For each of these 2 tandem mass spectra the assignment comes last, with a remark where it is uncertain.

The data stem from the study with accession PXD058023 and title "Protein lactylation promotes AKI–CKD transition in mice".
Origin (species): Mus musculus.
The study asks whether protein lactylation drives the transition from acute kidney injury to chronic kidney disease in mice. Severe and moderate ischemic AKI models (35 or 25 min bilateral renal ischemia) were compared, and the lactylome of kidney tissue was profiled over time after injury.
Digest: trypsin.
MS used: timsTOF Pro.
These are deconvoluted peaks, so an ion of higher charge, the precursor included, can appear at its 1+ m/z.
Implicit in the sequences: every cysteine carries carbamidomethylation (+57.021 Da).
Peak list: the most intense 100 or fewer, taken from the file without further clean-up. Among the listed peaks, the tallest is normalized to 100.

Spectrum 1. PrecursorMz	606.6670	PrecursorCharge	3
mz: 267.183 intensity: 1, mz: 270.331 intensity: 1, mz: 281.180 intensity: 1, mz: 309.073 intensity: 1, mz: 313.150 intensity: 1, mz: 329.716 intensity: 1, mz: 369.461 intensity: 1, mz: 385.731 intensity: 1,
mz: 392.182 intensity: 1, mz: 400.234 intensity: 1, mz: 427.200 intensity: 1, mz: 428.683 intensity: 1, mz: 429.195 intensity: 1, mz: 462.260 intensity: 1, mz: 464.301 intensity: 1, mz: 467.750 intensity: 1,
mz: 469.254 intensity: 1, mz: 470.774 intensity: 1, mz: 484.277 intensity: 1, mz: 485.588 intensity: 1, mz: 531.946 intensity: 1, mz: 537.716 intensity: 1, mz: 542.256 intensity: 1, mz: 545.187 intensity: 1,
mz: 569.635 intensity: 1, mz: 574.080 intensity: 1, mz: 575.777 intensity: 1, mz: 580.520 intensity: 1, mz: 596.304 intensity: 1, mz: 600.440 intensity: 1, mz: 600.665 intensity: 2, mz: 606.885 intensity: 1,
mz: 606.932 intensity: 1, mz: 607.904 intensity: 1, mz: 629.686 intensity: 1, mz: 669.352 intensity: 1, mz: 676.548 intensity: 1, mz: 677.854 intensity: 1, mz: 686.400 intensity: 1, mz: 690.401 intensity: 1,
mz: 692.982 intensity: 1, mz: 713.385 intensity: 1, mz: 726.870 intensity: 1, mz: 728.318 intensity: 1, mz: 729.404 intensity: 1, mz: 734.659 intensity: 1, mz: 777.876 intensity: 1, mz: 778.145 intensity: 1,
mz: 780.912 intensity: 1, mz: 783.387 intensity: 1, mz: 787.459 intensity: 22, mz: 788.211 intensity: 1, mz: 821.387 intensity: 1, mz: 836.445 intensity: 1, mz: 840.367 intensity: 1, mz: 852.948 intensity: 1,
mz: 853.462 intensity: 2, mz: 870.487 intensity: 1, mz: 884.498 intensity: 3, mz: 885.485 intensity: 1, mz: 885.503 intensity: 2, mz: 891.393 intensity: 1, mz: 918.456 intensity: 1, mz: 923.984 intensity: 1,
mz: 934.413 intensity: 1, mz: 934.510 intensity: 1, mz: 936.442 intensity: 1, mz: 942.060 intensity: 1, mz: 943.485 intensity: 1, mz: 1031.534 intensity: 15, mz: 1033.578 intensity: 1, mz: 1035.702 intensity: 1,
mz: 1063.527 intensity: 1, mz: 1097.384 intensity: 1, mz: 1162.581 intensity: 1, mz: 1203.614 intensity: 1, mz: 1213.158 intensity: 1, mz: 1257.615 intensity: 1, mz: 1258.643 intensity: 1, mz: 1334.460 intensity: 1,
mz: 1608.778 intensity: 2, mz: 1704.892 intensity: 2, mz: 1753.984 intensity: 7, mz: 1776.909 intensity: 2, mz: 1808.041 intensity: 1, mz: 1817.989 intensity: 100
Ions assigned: [(690.401, "y5"), (787.459, "y6 +P"), (467.750, "y7^2+ +M[+15.9949]"), (1063.527, "y8 +E"), (677.854, "y11^2+ +PPP"), (1704.892, "y14 +PRP"), (852.948, "y14^2+"), (464.301, "b4"), (281.180, "b5^2+ +P"), (884.498, "b8 +PPE"), (1031.534, "b9 +M[+15.9949]"), (1257.615, "b11 +PE"), (836.445, "b14^2+ +SLK[+86.0368]"), (600.665, "precursor-H2O^3+"), (1817.989, "precursor"), (885.503, "b8 13C")]
Interpretation: LPRPPPPEM[+15.9949]PESLK[+86.0368]K
Confidence: 0.35
Other contenders: another sequence or form, probability 0.65

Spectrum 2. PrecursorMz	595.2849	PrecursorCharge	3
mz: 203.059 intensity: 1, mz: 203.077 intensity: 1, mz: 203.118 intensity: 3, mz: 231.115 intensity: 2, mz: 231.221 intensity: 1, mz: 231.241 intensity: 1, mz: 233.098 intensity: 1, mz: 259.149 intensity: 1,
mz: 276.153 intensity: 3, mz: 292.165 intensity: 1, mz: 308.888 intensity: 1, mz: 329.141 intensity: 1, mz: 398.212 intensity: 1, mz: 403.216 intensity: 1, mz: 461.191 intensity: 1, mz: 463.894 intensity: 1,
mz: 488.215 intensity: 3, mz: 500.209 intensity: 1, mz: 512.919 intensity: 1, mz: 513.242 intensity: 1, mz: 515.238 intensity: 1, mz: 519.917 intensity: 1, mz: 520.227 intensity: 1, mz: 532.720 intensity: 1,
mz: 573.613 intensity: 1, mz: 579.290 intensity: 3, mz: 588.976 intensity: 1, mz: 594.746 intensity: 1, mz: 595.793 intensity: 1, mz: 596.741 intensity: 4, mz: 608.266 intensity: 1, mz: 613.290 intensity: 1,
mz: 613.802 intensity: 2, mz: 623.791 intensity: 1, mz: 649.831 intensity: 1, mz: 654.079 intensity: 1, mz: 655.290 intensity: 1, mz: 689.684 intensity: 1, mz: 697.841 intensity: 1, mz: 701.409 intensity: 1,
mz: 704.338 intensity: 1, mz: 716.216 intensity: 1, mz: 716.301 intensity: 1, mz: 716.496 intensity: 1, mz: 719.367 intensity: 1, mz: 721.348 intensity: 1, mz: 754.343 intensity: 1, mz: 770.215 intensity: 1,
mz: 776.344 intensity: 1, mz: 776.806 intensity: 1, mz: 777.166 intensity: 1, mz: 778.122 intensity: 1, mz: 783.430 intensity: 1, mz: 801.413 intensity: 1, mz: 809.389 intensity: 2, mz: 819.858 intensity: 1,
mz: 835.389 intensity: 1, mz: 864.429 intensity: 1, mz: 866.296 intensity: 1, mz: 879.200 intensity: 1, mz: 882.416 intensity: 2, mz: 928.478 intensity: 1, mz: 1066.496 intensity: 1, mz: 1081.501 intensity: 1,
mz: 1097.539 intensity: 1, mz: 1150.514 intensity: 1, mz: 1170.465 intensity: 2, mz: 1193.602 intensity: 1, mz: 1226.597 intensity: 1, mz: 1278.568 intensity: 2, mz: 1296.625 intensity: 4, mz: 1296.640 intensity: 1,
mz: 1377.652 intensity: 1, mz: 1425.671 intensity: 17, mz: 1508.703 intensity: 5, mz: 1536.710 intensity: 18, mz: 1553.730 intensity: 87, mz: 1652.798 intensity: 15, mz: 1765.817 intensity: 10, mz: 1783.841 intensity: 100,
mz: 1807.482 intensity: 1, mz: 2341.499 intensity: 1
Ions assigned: [(276.153, "y2 +EK"), (520.227, "y4 +ED"), (882.416, "y7 +YKA"), (1296.625, "y10 +AEK[+86.0368]"), (1425.671, "y11 +E"), (1553.730, "y12 +Q"), (1652.798, "y13 +V"), (231.115, "b2 +MV"), (488.215, "b4 +QE"), (1508.703, "b12"), (704.338, "y11-H2O^2+"), (1536.710, "y12-NH3"), (203.118, "a2"), (1783.841, "precursor"), (292.165, "int. YK")]
Interpretation: MVQEAEK[+86.0368]YKAEDEK
Confidence: 0.80
Other contenders: MVQEAEKYK[+86.0368]AEDEK, probability 0.05; another sequence or form, probability 0.15
Same sequence; the site is what is uncertain.
Species: Mus musculus